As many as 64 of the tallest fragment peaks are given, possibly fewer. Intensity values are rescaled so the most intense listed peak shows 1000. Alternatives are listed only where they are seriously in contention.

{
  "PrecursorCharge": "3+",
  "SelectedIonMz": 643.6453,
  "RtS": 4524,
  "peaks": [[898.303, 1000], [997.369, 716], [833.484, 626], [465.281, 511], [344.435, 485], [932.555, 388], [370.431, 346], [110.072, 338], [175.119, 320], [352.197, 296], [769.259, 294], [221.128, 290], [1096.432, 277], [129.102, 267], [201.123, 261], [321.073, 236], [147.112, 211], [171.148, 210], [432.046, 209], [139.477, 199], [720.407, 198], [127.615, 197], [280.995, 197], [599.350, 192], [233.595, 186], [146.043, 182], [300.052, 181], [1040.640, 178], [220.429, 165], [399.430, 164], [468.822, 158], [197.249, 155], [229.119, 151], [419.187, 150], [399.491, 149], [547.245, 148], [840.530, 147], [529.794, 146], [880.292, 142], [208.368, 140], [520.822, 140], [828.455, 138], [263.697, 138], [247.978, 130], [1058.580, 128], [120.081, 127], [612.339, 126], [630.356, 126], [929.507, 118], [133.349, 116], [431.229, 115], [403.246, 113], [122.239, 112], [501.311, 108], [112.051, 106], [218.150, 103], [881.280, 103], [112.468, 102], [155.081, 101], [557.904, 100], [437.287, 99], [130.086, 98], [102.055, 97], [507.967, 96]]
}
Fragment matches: 175.119 y1 | 419.187 y3 | 547.245 y4 | 769.259 y5 | 898.303 y6 | 997.369 y7 | 1096.432 y8 | 352.197 b3 | 465.281 b4 | 720.407 b7 | 833.484 b8 | 932.555 b9 | 880.292 y6-H2O | 881.280 y6-NH3 | 437.287 a4 | 201.123 int VE-CO | 229.119 int VE | 102.055 imm E | 110.072 imm H
Peptide matches: {"ITHLPTGIVVEC[Cysteinyl]QDER": 0.90}
PTMs: cysteinylation on C12 | Molecular formula: C80H133N23O28S2 | Theoretical neutral mass: 1927.9132 Da | Mass error: +0.5 ppm | Bond coverage: 10 of 15 | Protein match: Peptide chain release factor 1 (prfA, P0A7I2) | Neutral mass: 1927.914 Da

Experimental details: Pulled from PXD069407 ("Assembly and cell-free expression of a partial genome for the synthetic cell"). Sample details: material: cell-free expression reaction (PURE system); time: 16 h at 37 °C; extract: tryptic digest. Digestion protease: trypsin. The instrument used was Q Exactive.